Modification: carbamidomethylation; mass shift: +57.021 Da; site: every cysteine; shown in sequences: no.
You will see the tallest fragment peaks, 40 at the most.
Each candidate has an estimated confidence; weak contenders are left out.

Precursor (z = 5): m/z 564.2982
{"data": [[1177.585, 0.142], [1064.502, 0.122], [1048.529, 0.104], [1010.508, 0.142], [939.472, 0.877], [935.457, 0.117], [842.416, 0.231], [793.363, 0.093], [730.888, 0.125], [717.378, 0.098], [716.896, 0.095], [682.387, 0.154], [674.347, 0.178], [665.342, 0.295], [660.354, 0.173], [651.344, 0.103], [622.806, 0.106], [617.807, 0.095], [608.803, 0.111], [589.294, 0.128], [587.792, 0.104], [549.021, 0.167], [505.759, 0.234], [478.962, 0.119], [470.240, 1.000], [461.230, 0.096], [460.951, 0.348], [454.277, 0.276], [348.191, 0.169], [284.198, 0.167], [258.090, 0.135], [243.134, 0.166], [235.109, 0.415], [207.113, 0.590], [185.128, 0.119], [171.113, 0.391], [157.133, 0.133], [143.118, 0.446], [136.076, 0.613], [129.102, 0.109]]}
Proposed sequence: AVLEAEKHDGPSLIIAYAPCIN[+0.9840]HGLK, uncertain, 45%; or AVIEAEKHDGPSLIIAYAPCIN[+0.9840]HGLK, uncertain, 45%
The I/L forms fit the peaks equally well.
Observed mass: 2816.455 Da
Ion assignments, taking the likeliest candidate: 129.102: y(1)-H2O; 136.076: imm. Y; 143.118: a(2); 157.133: int IA-CO; 171.113: b(2); 185.128: int IA; 207.113: int AY-CO; 235.109: int AY; 243.134: int LE; 258.090: int PC; 284.198: b(3); 348.191: int IAY; 454.277: y(4); 470.240: y(8)++; 505.759: y(9)++; 608.803: b(12)-H2O++; 617.807: b(12)++; 622.806: y(11)++; 665.342: b(13)-H2O++; 674.347: b(13)++; 682.387: y(6); 730.888: b(14)++; 842.416: y(7); 939.472: y(8); 1010.508: y(9)

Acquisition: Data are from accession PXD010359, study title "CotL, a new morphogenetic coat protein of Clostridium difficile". The sample under study is from Clostridioides difficile 630. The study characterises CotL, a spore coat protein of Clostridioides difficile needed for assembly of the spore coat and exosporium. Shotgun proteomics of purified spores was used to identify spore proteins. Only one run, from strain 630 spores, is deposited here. The sample: strain: 630; material: spores; extract: total spore proteins, urea 8 M. The proteins had been digested by trypsin. These are HCD spectra acquired on Q Exactive HF.